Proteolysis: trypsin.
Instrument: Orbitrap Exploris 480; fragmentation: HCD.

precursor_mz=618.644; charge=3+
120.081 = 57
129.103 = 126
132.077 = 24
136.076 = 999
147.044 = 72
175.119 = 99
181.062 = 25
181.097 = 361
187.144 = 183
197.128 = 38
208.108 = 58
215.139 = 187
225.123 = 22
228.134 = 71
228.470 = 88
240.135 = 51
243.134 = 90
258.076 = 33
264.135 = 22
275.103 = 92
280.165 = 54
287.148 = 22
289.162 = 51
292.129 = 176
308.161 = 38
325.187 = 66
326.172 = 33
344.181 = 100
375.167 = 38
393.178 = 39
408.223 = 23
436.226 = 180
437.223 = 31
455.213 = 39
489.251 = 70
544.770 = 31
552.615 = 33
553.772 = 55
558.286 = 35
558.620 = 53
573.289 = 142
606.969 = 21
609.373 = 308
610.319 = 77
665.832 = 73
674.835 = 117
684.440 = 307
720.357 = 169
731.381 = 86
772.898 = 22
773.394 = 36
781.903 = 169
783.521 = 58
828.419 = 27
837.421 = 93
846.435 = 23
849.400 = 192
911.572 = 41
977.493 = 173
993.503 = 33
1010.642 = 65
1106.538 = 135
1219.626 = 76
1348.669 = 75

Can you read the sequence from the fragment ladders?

Precursor (3+) at m/z 618.644: neutral mass 1852.910 Da.

y series, C-terminal residue first, counted from water plus a proton (19.018):
y1 175.119: +156.101 = R
y2 289.162: +114.043 = N
y3 436.226: +147.064 = F
y4 573.289: +137.063 = H
y5 720.357: +147.068 = F
y6 849.400: +129.043 = E
y7 977.493: +128.093 = K
y8 1106.538: +129.045 = E
y9 1219.626: +113.088 = L/I
y10 1348.669: +129.043 = E
From the last y ion to the intact peptide (MH+): 505.25 = an unresolved gap

b ions read from the N-terminal end; the starting point is a proton (1.007):
b2 292.129: +291.122 = a gap that may be Q + Y (this step gives no order)
b3 393.178: +101.049 = T

Joining the ladders at b 393.178 and y 1348.669: 113.08 = L/I

Together the steps give [291.122]TLELEKEFHFNR, with each open stretch written as its mass. Leu and Ile weigh the same, so both are written L.

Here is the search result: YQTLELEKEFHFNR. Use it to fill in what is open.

YQ accounts for the 291.122 gap (calc. 291.122).
Total: 1852.911 Da calculated, 1852.910 Da from the precursor.

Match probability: 0.99
Peak identities:
  120.081 imm. F
  136.076 imm. Y
  175.119 y1
  187.144 internal-TL-CO
  197.128 internal-TL-H2O
  215.139 internal-TL
  225.123 internal-LE-H2O
  243.134 internal-LE
  264.135 a2
  275.103 b2-NH3
  287.148 y4++
  289.162 y2
  292.129 b2
  326.172 internal-TLE-H2O
  344.181 internal-TLE
  375.167 b3-H2O
  393.178 b3
  436.226 y3
  489.251 y7++
  544.770 y8-H2O++
  553.772 y8++
  573.289 y4
  610.319 y9++
  665.832 y10-H2O++
  674.835 y10++
  720.357 y5
  731.381 y11++
  772.898 y12-H2O++
  773.394 y12-NH3++
  781.903 y12++
  837.421 y13-NH3++
  849.400 y6
  977.493 y7
  1106.538 y8
  1219.626 y9
  1348.669 y10